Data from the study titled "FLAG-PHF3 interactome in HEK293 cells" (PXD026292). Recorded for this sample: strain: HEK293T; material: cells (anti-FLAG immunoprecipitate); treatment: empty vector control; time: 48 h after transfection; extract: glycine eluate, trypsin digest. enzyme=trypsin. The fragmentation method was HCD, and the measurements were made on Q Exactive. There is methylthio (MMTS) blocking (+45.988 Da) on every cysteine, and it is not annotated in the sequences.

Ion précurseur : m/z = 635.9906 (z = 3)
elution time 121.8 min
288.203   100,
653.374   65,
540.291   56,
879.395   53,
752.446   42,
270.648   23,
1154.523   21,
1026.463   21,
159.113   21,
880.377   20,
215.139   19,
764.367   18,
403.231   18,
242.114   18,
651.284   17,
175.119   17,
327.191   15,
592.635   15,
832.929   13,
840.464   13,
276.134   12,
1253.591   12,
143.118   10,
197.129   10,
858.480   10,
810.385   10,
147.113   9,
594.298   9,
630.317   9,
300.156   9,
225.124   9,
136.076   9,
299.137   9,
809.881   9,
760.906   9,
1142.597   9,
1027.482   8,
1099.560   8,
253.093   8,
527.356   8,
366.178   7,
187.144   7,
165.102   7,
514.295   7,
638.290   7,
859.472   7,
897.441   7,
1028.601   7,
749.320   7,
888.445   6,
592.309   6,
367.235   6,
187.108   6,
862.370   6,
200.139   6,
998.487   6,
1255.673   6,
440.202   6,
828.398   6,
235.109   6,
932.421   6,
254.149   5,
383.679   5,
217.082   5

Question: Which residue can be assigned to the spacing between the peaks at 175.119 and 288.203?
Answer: The interval measures 113.084 and matches leucine or isoleucine (L/I), residue mass 113.084.

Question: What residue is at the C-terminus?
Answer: It is arginine (R).

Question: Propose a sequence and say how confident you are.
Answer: (ac)-AQGSHQIDFQVLHDLR
Probability correct: 99%

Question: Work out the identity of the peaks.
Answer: 175.12 [y1], 242.11 [b2], 253.09 [int HD], 270.65 [y4^2], 276.13 [int FQ], 288.20 [y2], 299.14 [b3], 327.19 [y5^2], 366.18 [int LHD], 403.23 [y3], 440.20 [b8^2], 540.29 [y4], 630.32 [precursor-NH3^3], 651.28 [b6], 653.37 [y5], 752.45 [y6], 760.91 [y12^2], 764.37 [b7], 809.88 [b14^2], 810.39 [b14^2 13C], 832.93 [y14^2], 862.37 [b8-NH3], 879.40 [b8], 888.45 [y15-NH3^2], 1026.46 [b9], 1142.60 [y9], 1154.52 [b10], 1253.59 [b11], 1255.67 [y10]